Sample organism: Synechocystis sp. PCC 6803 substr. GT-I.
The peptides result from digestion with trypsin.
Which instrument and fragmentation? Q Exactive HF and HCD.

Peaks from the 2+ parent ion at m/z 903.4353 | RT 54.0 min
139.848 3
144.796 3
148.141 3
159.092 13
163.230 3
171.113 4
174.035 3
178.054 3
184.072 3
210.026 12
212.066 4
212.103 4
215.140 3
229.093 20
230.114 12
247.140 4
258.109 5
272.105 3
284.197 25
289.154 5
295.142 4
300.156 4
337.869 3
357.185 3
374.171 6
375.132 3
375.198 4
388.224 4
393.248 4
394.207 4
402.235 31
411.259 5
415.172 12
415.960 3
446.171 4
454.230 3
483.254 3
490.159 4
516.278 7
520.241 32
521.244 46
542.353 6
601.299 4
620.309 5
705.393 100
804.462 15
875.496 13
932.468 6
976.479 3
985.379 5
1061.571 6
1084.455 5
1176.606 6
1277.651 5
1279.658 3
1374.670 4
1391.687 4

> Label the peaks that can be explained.
393.248 (y3 +VFK); 705.393 (y7); 804.462 (y8 +V); 875.496 (y9 +A); 1061.571 (y10 +W); 1176.606 (y11 +D); 1277.651 (y12 +T); 1391.687 (y13 +N); 229.093 (b2 +NN); 415.172 (b3 +W); 1374.670 (y13-NH3); 212.066 (b2-NH3); 985.379 (b8-NH3); 1084.455 (b9-NH3); 171.113 (internal-AV); 212.103 (internal-PGG); 159.092 (imm W)

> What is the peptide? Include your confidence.
NNWNTDWAVPGGTVFK
How sure: almost certain
Other contenders: none

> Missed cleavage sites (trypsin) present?
None.

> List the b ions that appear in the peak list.
b2 and b3.

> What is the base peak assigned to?
mz=705.393; ion=y7; description=the last 7 residues (PGGTVFK), charge 1+